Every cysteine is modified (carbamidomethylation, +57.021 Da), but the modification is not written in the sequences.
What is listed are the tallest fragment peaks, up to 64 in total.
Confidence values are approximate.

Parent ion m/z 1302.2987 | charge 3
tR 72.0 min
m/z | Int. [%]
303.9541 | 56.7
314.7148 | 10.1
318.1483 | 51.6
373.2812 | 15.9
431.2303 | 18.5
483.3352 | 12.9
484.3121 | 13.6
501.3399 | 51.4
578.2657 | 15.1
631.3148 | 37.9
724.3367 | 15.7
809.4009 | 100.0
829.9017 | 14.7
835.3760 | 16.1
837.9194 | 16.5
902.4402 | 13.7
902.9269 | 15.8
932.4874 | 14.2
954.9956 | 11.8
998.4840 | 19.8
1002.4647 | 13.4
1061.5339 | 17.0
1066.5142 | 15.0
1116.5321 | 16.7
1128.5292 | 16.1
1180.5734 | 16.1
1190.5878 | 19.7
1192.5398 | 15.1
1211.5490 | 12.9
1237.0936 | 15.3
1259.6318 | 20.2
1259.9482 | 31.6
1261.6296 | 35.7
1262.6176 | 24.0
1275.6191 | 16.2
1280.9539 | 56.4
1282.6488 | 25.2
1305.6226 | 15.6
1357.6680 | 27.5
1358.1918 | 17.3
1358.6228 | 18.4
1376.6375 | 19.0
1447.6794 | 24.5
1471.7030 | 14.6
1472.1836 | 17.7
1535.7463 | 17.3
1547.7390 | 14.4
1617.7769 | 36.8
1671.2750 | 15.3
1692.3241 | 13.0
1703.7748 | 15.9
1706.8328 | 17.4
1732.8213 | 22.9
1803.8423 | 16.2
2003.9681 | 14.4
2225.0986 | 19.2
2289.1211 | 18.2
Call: M[Oxidation]VALM[Oxidation]QEKNDLQLQVQAEADGLADAEERCDQLIK, near certain, 99%
Modifications: oxidation on M1 and oxidation on M5; Elemental formula: C161H270N46O60S3; Theoretical neutral mass: 3903.8653 Da; Precursor mass error: +2.3 ppm; Share of listed intensity explained: 56%; Cleavages seen: 21 of 33; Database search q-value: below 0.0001; From protein: Myosin-4 (Myh4, Q5SX39); Species: Mus musculus
Assigned peaks: y(3) = 373.2812; y(4) = 501.3399; y(7) = 932.4874; y(8) = 1061.5339; y(9) = 1190.5878; y(10) = 1261.6296; y(10)(2+) = 631.3148; y(11) = 1376.6375; y(12) = 1447.6794; y(12)(2+) = 724.3367; y(14) = 1617.7769; y(14)(2+) = 809.4009; y(15) = 1732.8213; y(16) = 1803.8423; y(16)(2+) = 902.4402; y(18) = 2003.9681; y(18)(2+) = 1002.4647; y(19)(2+) = 1066.5142; y(26)(2+) = 1471.7030; y(27)(2+) = 1535.7463; b(3) = 318.1483; b(4) = 431.2303; b(5) = 578.2657; b(7) = 835.3760; b(10) = 1192.5398; b(11) = 1305.6226; b(14)(2+) = 837.9194; y(4)-17 = 484.3121; y(11)-18 = 1358.6228; b(10)-64 = 1128.5292

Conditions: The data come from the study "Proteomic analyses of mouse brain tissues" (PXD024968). Sample origin: Mus musculus. Digestion enzyme: trypsin. Data were collected with HCD fragmentation on Q Exactive HF.